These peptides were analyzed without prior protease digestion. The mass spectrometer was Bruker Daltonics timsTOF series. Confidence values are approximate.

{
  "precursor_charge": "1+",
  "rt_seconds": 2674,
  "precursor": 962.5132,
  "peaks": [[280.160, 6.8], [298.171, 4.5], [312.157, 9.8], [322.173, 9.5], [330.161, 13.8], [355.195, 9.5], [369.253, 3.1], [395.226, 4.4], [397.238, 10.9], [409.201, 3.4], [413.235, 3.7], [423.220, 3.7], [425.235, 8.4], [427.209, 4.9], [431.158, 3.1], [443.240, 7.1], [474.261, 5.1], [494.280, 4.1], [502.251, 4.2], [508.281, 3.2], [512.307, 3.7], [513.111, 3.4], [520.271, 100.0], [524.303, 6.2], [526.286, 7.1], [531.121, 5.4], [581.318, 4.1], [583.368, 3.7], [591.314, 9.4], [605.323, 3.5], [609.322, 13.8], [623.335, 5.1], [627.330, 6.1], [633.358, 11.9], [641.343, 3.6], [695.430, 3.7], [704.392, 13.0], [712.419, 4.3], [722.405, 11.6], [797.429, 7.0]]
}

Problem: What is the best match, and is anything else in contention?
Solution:
- VETLPTVGF	99%

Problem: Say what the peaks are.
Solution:
322.173 y3
423.220 y4
520.271 y5
633.358 y6
330.161 b3
443.240 b4
641.343 b6
797.429 b8
425.235 b4-H2O
623.335 b6-H2O
722.405 b7-H2O
280.160 internal PTV-H2O
298.171 internal PTV
355.195 internal PTVG
413.235 internal TLPT

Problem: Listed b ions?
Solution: b3, b4, b6 and b8.

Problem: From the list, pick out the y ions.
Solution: y3, y4, y5 and y6.

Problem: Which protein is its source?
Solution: ADP-ribosylation factor-like protein 11 (ARL11, Q969Q4), residues 38 to 46.

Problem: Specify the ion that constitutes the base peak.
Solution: The m/z 520.271 peak is y5, meaning the last 5 residues (PTVGF), charge 1+.